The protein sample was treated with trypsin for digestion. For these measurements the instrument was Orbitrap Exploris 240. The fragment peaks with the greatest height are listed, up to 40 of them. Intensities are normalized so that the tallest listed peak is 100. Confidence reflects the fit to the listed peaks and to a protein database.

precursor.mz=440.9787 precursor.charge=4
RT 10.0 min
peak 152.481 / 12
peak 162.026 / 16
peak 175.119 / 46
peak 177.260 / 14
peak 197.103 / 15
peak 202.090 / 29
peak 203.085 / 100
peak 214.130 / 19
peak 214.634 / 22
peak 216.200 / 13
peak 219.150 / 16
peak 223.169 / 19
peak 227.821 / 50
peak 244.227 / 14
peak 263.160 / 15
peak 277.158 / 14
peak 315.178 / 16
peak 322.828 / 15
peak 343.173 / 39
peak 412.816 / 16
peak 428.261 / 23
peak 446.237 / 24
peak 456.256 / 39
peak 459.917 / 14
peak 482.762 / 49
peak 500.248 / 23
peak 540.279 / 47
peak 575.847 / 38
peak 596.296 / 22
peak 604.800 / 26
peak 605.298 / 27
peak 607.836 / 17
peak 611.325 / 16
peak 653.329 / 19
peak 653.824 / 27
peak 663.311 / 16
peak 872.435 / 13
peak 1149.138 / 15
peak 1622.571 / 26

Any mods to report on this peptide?
Nope.

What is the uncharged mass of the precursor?
(m/z − 1.00728) × 4 = 1759.886 Da.

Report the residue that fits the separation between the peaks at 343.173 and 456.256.
Between the peaks lies a gap of 113.083, matching leucine or isoleucine (L/I), for which the residue mass is 113.084.

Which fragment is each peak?
m/z 175.119: y1 +R
m/z 482.762: y7^2+
m/z 540.279: y8^2+ +D
m/z 604.800: y9^2+ +E
m/z 653.329: y10^2+ +P
m/z 214.130: b2 +GR
m/z 343.173: b3 +E
m/z 456.256: b4 +L
m/z 277.158: b5^2+ +P
m/z 197.103: b2-17
m/z 315.178: a3
m/z 428.261: a4
m/z 605.298: y9^2+ iso1

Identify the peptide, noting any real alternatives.
GRELPEDYRELIDR, firm

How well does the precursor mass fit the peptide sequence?
The calculated m/z equals 440.9786; accordingly, the error equals +0.2 ppm.

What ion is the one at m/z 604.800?
The peak at m/z 604.800 is the ion y9^2+, which here means the last 9 residues (EDYRELIDR), charge 2+.

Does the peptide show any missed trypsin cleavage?
2 missed, following R2 and R9.